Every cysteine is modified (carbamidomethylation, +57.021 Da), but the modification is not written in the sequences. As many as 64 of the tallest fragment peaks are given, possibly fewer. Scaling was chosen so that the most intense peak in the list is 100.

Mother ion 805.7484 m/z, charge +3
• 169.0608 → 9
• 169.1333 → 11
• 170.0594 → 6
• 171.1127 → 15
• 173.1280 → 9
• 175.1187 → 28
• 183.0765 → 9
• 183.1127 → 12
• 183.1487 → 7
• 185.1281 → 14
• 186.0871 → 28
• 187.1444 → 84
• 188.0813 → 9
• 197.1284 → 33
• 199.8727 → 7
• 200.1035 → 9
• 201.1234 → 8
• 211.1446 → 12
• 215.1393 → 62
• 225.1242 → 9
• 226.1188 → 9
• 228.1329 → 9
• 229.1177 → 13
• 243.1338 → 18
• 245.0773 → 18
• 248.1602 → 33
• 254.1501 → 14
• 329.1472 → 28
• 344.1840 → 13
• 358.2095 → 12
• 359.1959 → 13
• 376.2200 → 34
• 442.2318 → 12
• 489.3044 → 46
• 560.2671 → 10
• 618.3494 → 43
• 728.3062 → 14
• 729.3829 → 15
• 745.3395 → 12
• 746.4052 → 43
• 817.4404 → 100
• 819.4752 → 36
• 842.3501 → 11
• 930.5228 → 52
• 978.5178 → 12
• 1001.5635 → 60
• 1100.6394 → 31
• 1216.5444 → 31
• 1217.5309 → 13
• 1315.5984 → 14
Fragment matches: y2 +TK (248.1602) | y3 +Q (376.2200) | y4 +L (489.3044) | y5 +E (618.3494) | y6 +Q (746.4052) | y7 +A (817.4404) | y8 +L (930.5228) | y9 +A (1001.5635) | y10 +V (1100.6394) | b2 +TL (215.1393) | b3 +E (344.1840) | b5 +ES (560.2671) | b7 +NA (745.3395) | b11 (1216.5444) | b12 +V (1315.5984) | y3-H2O (358.2095) | y3-NH3 (359.1959) | y6-NH3 (729.3829) | b2-H2O (197.1284) | b7-NH3 (728.3062) | b8-NH3 (842.3501) | a2 (187.1444) | internal VA (171.1127) | internal AL (185.1281) | internal NA (186.0871) | internal AQ (200.1035) | internal LD-CO (201.1234) | internal LE-H2O (225.1242) | internal NL (228.1329) | internal LD (229.1177) | internal LE (243.1338) | internal DE (245.0773) | internal AQE (329.1472) | internal LAQE (442.2318)
Suggested sequence: TLEESNANLDEVVALAQELQTK 99%
Chemical formula: C102H171N27O40
Calculated monoisotopic mass: 2414.2177 Da
Matched intensity: 82%
Bond coverage: 14 of 21
Observed mass: 2414.223 Da
Residues whose order the peaks leave open: T1-L2, E4-S5, N6-A7, N8-E11, T21-K22

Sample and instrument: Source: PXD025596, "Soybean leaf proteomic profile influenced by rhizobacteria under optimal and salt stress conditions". Sample species: Glycine max. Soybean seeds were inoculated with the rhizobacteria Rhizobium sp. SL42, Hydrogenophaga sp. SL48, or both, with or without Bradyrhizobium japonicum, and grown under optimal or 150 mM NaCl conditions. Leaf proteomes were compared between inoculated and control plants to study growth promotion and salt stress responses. Sample conditions: material: leaf; setting: growth chamber, vermiculite; time: 28 days after planting. The peptides result from digestion with trypsin. MS/MS acquired on Q Exactive HF.